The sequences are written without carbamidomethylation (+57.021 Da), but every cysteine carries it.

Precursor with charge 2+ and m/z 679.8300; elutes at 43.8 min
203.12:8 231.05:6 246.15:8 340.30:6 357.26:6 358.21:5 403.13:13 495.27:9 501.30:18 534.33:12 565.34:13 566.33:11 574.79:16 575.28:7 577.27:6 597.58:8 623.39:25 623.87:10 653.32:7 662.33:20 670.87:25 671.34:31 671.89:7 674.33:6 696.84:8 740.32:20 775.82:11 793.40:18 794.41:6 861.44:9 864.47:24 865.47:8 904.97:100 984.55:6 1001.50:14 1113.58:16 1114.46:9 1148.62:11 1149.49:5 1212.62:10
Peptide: LPFHASESDEVK
Confidence in the match: firm, 99%
Could also be: none
Modified residues: none | Formula: C60H91N15O21 | Theoretical neutral mass: 1357.6514 Da | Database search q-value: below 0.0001 | Source protein: Protein kinase domain-containing protein (AB1Y20_020725, A0AB34JY93) | Protein positions: 398-409 | Taxon: Prymnesium parvum | Observed mass: 1357.645 Da | Residues whose order the peaks leave open: S8-E10
Assignments:
* 246.15 = y2+
* 340.30 = b3-H2O+
* 357.26 = y3-H2O+
* 495.27 = b4+
* 501.30 = y9++
* 566.33 = b5+
* 574.79 = y10++
* 577.27 = y5+
* 623.39 = y11++
* 653.32 = b6+
* 670.87 = parent-H2O++
* 793.40 = y7+
* 794.41 = y7+ 13C
* 864.47 = y8+
* 865.47 = y8+ 13C
* 1001.50 = y9+
* 1113.58 = b10+
* 1114.46 = b10+ 13C
* 1148.62 = y10+
* 1149.49 = y10+ 13C
* 1212.62 = b11+

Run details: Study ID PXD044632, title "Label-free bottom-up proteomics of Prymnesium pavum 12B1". The sample analysed here came from Prymnesium parvum. Digestion was done with trypsin. How were the spectra acquired? On Orbitrap Fusion, using CID. Fragment masses are of low resolution, good to about 0.5 m/z.